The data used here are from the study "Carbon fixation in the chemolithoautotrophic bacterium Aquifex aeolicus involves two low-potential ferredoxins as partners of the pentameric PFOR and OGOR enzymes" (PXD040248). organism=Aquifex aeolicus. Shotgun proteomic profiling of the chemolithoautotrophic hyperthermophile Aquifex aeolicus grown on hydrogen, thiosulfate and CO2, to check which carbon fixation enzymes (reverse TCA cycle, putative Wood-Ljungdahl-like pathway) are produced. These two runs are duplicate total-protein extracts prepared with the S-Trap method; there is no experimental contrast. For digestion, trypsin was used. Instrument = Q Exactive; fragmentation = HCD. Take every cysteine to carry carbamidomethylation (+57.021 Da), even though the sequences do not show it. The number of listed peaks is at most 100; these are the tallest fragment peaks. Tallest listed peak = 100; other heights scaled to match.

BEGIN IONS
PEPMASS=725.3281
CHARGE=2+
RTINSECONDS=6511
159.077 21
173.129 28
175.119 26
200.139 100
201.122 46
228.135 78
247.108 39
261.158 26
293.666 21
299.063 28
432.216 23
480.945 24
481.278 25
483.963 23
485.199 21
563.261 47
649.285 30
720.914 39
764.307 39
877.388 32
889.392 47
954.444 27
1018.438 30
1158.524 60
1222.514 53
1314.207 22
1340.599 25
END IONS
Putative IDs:
* NLGFEYYSM[Oxidation]GRP | 0.90
PTMs: oxidation on M9; Molecular formula: C65H92N16O20S; Calculated mass: 1448.6395 Da; Error: +1.5 ppm; Source protein: UDP-glucose 6-dehydrogenase (nsd, O66443); Position in protein: 426-437; Species: Aquifex aeolicus; Precursor neutral mass: 1448.642 Da; Order taken from the database: N1-L2, G3-F4, S8-P12
Identified fragments:
ion	m/z
y5	563.261
y7	889.392
y8	1018.438
y10	1222.514
b2	228.135
b4	432.216
y10-CH4SO	1158.524
a2	200.139